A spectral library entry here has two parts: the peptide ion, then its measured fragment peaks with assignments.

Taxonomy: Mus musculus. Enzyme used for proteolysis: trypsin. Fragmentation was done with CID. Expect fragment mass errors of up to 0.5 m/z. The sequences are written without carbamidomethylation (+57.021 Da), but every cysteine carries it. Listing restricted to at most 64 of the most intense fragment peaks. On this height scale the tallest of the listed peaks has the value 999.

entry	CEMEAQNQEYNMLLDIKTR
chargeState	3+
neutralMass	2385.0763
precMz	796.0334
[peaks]
262.0, 91 <a(2)>
290.2, 234 <b(2)>
291.1, 86
404.3, 177 <y(3)>
421.2, 431 <b(3)>
492.4, 88
517.2, 345 <y(4)>
550.2, 203 <b(4)>
566.0, 77
571.4, 83
577.0, 78
590.5, 73
621.0, 159
632.3, 97 <y(5)>
638.5, 113
645.5, 91
649.2, 94
656.1, 70 <y(16)^3>
698.3, 103 <y(11)^2>
706.1, 66
711.7, 77
714.4, 109
738.9, 90
743.2, 89
745.5, 285 <y(6)>
747.6, 113
750.5, 144
756.5, 156
759.8, 190
763.1, 168
765.1, 173 <b(12)^2>
778.0, 156
779.4, 143
781.1, 137
784.7, 170
787.4, 118
819.5, 150 <y(13)^2>
820.2, 155
846.3, 93 <b(7)-17>
855.5, 123
858.2, 163
875.4, 70
883.4, 96 <y(14)^2>
884.2, 78
906.4, 141
919.2, 999 <y(15)^2>
920.2, 163
974.4, 100 <b(8)-17 or y(16)-18^2>
975.2, 331
983.8, 422 <y(16)^2>
984.5, 242
989.3, 71
990.7, 149
1041.1, 71
1049.1, 684 <y(17)^2>
1049.9, 227
1103.7, 101 <y(9)>
1104.7, 161 <y(18)-18^2>
1107.1, 75
1179.7, 304
1180.7, 108
1266.5, 67
1395.6, 85 <y(11)>
1436.8, 72
//
P(correct): 99%